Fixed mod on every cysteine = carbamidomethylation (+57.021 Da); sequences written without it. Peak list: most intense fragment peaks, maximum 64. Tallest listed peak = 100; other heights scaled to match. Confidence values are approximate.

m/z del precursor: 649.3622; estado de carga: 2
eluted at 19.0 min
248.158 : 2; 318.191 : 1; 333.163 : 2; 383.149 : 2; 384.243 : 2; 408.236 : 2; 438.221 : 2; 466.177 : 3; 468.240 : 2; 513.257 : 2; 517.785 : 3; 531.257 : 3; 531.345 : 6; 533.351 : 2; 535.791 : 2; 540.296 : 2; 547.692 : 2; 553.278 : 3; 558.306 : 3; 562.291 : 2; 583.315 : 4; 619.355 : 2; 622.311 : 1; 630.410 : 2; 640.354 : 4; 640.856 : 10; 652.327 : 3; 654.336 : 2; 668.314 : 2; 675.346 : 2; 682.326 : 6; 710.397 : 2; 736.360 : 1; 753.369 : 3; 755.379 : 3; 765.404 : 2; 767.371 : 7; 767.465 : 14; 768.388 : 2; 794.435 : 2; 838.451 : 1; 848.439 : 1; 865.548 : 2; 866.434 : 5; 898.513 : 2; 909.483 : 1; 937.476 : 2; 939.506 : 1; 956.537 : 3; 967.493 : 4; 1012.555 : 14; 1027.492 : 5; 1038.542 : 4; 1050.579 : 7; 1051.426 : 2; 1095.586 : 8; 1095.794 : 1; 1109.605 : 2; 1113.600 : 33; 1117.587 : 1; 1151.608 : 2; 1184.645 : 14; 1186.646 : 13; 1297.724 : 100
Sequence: IATGGMHVVALTK, 99%
Calculated mass: 1296.7224 Da
Error: -9.7 ppm
Cleavages seen: 11 of 12
Protein match: RCC1-like domain-containing protein (PDIGIT_LOCUS13527, A0A9W4UQA8)
Protein's organism: Periconia digitata
Neutral mass: 1296.710 Da
Peak annotations:
mz,ion
1297.72,precursor
1113.60,y11
1184.65,y12
1012.56,y10
767.47,y7
640.86,precursor-NH3^2
1095.59,y11-H2O
767.37,b8
1050.58,b11
531.35,y5
866.43,b9
640.35,precursor-H2O^2
531.26,b6
937.48,b10
898.51,y8
248.16,y2
384.24,y7^2
513.26,b6-H2O
668.31,b7
1151.61,b12
630.41,y6
383.15,int. GGMH
848.44,b9-H2O
838.45,a9

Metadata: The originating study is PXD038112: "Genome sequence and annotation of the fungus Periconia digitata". The material is from Periconia digitata. The sample: strain: Y3 (CNCM I-4278); material: mycelium. The digestion used trypsin. Run on timsTOF Pro.